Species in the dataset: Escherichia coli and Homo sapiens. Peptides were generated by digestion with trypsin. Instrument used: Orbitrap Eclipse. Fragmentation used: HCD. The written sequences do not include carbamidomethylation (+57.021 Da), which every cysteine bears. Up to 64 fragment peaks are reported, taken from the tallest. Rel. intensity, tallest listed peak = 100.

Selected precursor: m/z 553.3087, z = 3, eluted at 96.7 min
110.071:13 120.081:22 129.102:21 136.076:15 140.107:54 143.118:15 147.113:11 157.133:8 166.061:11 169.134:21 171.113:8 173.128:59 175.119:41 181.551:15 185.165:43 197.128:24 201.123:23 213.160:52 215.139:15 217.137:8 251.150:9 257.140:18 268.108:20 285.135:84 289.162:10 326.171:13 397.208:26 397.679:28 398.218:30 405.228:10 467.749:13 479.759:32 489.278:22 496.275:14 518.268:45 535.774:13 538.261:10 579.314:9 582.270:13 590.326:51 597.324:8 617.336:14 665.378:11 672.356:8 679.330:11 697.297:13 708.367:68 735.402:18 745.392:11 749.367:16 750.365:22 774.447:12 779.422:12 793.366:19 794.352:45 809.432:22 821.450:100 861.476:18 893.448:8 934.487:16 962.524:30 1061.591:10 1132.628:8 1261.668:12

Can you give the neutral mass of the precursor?
The m/z less the proton mass (1.00728), all multiplied by 3, is 1656.904 Da.

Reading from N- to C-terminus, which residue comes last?
Arginine (R)

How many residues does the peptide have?
It has 15 residues.

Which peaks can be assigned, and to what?
175.12 = y_1; 489.28 = y_4; 590.33 = y_5; 774.45 = y_6; 861.48 = y_7; 962.52 = y_8; 1061.59 = y_9; 1132.63 = y_10; 1261.67 = y_11; 201.12 = b_2; 597.32 = b_6; 672.36 = y_12-NH3++; 579.31 = b_6-H2O; 779.42 = b_8-H2O; 173.13 = a_2; 326.17 = int PVE; 397.21 = int PVEA; 496.28 = int PVEAV

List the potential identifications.
TVPVEAVTSK[+56.0262]TSNIR
ID confidence: very likely, 90%
Next best: none

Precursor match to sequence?
Computed m/z 553.3088, giving -0.2 ppm error.

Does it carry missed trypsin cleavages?
Zero missed sites.

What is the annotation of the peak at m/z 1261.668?
Assignment for m/z 1261.668: y_11, i.e. the last 11 residues (EAVTSKTSNIR), charge 1+.